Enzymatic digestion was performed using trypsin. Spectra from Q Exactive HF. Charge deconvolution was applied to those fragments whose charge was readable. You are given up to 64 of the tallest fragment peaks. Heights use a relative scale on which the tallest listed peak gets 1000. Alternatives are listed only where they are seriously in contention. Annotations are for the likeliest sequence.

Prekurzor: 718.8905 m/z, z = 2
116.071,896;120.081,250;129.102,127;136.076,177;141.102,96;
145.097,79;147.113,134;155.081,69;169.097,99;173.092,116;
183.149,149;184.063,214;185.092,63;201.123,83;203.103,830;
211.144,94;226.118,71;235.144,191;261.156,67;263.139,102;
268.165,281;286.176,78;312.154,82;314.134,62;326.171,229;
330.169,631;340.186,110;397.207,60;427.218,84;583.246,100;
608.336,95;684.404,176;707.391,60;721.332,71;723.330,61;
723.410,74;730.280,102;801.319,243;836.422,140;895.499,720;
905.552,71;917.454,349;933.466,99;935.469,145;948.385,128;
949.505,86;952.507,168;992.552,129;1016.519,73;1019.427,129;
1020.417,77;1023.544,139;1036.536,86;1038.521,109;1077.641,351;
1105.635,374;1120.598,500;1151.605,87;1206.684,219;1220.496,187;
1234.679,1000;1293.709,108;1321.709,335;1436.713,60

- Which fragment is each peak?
  116.07 y1 +P; 203.10 y2 +S; 1038.52 y9; 1151.61 y10 +L; 173.09 b2 +AT; 286.18 b3 +L; 684.40 b6 +LER; 895.50 b8 +PN; 992.55 b9 +P; 1105.64 b10 +L; 1234.68 b11 +E; 1321.71 b12 +S; 185.09 y2-H2O; 314.13 y3-H2O; 427.22 y4-H2O; 155.08 b2-H2O; 268.17 b3-H2O; 145.10 a2; 1077.64 a10; 1206.68 a11; 1293.71 a12; 183.15 int. PL-CO; 211.14 int. PL; 340.19 int. PLE

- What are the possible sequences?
  - ATLLERPNPLESP (prob. 99%)

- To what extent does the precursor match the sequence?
  The calculated value is m/z 718.8908, and the resulting error is -0.4 ppm.